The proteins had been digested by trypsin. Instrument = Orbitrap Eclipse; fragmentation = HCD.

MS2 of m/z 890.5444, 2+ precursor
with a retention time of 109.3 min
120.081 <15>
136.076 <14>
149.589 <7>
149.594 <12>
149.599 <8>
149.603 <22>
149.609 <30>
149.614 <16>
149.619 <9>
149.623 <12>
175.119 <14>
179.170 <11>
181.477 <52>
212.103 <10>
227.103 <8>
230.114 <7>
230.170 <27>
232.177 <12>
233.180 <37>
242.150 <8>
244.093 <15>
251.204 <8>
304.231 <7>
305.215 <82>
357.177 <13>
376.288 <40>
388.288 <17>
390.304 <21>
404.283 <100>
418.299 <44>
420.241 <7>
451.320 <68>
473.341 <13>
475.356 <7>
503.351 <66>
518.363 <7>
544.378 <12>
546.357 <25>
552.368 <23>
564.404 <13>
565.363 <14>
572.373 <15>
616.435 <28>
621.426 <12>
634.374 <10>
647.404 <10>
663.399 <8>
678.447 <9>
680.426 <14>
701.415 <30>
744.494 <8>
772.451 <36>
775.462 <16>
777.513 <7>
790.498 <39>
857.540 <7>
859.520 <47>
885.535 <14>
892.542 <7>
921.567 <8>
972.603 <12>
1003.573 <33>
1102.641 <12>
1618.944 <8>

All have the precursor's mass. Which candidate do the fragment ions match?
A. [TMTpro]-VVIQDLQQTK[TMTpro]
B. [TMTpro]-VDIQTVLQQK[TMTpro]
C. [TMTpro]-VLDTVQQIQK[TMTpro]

Answer: A
In terms of matched b and y ions, the counts are 10 for A, 2 for B and 2 for C.

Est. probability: 99%
Peak assignments: cleaved tag = 305.215, internal IQD = 357.177, a1 = 376.288, b1 = 404.283, y1 = 451.320, a2 = 475.356, b2 = 503.351, y2 = 552.368, b3 = 616.435, y3-NH3 = 663.399, y3 = 680.426, b4 = 744.494, b5 = 859.520, y5 = 921.567, b6 = 972.603